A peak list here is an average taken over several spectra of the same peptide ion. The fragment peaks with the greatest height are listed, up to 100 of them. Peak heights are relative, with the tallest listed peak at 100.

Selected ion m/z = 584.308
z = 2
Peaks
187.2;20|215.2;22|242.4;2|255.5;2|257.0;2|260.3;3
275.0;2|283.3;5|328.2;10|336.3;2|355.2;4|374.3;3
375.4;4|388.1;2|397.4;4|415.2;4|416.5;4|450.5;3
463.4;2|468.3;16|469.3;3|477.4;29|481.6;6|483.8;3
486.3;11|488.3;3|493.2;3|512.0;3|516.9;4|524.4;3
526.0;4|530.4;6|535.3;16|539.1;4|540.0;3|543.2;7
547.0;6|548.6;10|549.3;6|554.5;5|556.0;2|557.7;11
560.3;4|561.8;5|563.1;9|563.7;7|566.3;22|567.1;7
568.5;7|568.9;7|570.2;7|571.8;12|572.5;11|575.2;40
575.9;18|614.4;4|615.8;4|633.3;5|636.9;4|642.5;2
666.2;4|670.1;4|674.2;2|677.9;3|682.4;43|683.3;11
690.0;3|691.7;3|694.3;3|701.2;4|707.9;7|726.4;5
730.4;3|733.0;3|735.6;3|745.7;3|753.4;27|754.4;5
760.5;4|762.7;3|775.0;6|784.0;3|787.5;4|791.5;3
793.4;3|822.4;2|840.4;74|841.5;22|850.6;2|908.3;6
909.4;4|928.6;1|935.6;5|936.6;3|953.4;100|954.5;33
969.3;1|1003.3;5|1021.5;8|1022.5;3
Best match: TLLSAFC(+57.02)DLK
Confidence in the match: very strong
Could also be: n/a
Elemental formula: C52H86N12O16S
Calculated monoisotopic mass: 1166.6005 Da
Share of listed intensity explained: 59%
Cleavages seen: 8 of 9
Taxon: Schizosaccharomyces pombe
Order taken from the database: T1-L2
Ion assignments: y8 = 953.4, y7 = 840.4, y5 = 682.4, prec-H2O^2+ = 575.2, y8 isotope = 954.5, y8^2+ = 477.4, y6 = 753.4, b2 = 215.2, y7 isotope = 841.5, a2 = 187.2, y4 = 535.3, b5-H2O = 468.3, y5 isotope = 683.3, b5 = 486.3, b3 = 328.2, b9 = 1021.5, y6 isotope = 754.4, b6 = 633.3, b4 = 415.2, b5-H2O isotope = 469.3, y2 = 260.3, b9 isotope = 1022.5, b7 = 793.4, y7-H2O = 822.4

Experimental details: The sample material stems from Schizosaccharomyces pombe. These are CID spectra. MS2 resolution: low (0.5 m/z tolerance).